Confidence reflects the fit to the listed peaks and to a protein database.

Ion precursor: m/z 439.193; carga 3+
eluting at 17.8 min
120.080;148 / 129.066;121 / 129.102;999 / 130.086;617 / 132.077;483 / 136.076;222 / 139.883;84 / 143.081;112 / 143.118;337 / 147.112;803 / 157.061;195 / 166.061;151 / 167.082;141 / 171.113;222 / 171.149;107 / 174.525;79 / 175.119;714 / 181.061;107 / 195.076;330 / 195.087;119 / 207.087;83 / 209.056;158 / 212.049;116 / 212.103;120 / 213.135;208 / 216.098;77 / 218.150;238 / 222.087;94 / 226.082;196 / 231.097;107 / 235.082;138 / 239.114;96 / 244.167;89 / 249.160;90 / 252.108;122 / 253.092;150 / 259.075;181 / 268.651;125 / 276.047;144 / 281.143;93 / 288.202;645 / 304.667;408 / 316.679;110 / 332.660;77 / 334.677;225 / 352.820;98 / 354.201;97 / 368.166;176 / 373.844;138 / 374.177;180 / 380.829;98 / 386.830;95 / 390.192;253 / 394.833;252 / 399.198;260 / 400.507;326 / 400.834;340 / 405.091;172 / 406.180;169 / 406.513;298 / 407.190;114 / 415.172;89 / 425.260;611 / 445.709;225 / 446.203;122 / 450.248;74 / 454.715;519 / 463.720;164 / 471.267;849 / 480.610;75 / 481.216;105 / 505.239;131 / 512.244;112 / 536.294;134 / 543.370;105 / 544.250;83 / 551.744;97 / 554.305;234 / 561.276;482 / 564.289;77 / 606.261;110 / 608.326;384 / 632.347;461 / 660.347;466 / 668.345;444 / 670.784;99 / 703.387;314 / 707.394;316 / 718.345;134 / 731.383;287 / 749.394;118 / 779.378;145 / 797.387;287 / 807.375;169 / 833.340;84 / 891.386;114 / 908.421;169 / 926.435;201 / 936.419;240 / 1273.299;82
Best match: NQM[+15.9949]EENEHLR
Probability correct: 99%
Modified residues: oxidation on M3
Calculated mass: 1314.5623 Da
Intensity explained: 25%
Bonds covered: 7 of 9
Neutral mass: 1314.557 Da
Assigned peaks:
y1 175.119
y2 288.202
y3 425.260
y3 2+ 213.135
y4 554.305
y5 668.345
y5 2+ 334.677
y6 797.387
y6 2+ 399.198
y7 926.435
y7 2+ 463.720
y4-H2O 536.294
y4-H2O 2+ 268.651
y6-H2O 779.378
y6-H2O 2+ 390.192
y7-H2O 908.421
y7-H2O 2+ 454.715
b2-NH3 226.082

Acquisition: The sample under study is from Marchantia polymorpha. The sample was digested using trypsin. Measured on Orbitrap Exploris 480 (HCD).